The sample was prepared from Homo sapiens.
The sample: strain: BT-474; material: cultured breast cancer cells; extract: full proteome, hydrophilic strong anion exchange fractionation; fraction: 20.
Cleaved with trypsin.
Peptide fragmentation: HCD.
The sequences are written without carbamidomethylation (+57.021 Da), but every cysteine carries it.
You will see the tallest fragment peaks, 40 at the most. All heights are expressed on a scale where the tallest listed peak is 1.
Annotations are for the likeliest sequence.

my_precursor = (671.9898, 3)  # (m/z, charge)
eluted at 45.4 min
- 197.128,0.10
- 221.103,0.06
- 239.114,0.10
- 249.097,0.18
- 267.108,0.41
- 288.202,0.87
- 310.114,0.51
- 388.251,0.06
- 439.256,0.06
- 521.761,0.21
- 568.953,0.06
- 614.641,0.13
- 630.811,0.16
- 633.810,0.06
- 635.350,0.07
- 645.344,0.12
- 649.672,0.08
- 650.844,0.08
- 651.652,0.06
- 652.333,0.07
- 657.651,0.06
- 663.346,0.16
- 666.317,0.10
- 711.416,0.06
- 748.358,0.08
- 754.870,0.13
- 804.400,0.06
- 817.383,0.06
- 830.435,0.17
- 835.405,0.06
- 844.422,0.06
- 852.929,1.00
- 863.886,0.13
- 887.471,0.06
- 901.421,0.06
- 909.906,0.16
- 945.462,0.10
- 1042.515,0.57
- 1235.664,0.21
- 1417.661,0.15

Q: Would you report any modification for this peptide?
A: Yes. Modification(s): carbamylation on the N-terminus.

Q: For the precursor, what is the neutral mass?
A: 2012.948 Da. Working: subtract the proton mass 1.00728 from the m/z, then multiply by 3.

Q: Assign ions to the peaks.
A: 288.202: y2 | 830.435: y7 | 945.462: y8 | 1042.515: y9 | 521.761: y9++ | 633.810: y11++ | 754.870: y13++ | 804.400: y14++ | 852.929: y15++ | 568.953: y15+++ | 614.641: y16+++ | 310.114: b2 | 748.358: b6 | 863.886: b15++ | 844.422: y15-NH3++ | 817.383: b7-H2O | 666.317: precursor-NH3+++ | 197.128: PV internal | 439.256: PVIE internal | 663.346: PVIESH internal

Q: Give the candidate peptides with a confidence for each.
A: (+43.01)-EHPVIESHPDNALEDLR
Probability: 99%